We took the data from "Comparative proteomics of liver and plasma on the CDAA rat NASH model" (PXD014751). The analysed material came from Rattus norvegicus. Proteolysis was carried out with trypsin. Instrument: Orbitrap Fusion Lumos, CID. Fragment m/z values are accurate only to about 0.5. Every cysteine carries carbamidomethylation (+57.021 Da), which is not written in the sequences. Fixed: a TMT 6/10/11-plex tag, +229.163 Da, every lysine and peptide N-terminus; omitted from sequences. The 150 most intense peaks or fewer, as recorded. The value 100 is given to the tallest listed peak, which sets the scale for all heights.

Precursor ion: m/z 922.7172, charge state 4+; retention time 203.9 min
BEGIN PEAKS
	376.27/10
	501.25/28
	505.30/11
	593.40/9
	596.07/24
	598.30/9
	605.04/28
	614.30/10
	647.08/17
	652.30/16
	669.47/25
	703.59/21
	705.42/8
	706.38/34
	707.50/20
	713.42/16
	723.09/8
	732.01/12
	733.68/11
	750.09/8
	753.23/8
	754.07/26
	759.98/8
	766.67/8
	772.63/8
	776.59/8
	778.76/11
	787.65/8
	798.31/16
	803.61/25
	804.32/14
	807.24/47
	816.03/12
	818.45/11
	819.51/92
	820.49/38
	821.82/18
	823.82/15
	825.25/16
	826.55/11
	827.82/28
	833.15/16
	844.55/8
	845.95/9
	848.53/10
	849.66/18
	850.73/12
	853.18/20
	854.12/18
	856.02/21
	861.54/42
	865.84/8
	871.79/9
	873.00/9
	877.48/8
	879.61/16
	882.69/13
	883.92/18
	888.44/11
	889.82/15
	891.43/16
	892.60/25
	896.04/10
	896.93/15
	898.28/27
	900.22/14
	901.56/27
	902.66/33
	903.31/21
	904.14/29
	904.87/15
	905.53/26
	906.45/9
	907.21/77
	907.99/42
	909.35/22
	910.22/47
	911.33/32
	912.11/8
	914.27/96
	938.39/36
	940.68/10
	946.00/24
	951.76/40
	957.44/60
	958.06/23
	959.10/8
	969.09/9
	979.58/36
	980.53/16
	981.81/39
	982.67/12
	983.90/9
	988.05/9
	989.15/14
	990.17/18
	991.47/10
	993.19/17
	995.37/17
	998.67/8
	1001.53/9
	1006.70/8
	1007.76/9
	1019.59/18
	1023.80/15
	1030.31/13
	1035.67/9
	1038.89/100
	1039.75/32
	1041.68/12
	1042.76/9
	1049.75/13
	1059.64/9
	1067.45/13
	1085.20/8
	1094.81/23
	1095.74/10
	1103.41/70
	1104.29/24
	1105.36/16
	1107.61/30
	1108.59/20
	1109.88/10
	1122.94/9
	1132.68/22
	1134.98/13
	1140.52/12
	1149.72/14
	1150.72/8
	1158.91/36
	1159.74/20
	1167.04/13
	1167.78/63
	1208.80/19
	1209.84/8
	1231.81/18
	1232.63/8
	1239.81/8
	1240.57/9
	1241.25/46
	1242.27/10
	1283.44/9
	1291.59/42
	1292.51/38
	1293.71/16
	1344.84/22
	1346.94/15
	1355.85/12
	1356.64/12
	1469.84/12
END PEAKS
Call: AYEIICQTM[Oxidation]QENSGLVVTLPHEVADEQVLR 99%
Modified residues: oxidation on M9; Error: -2.4 ppm; Explained intensity: 22%; Bond coverage: 10 of 29; Protein match: Urocanate hydratase (Uroc1, D3ZIC2); Protein's organism: Rattus norvegicus; Stretches of unproven order: A1-E3, T8-Q10, G14-L15, V16-R30
Peak identities: 593.40 b3, 706.38 b4, 707.50 b4 13C, 819.51 b5, 820.49 b5 13C, 853.18 y15++, 938.39 y17++, 957.44 y25+++, 979.58 b6, 980.53 b6 13C, 981.81 y18++, 1038.89 y19++, 1103.41 y20++, 1107.61 b7, 1108.59 b7 13C, 1291.59 y23++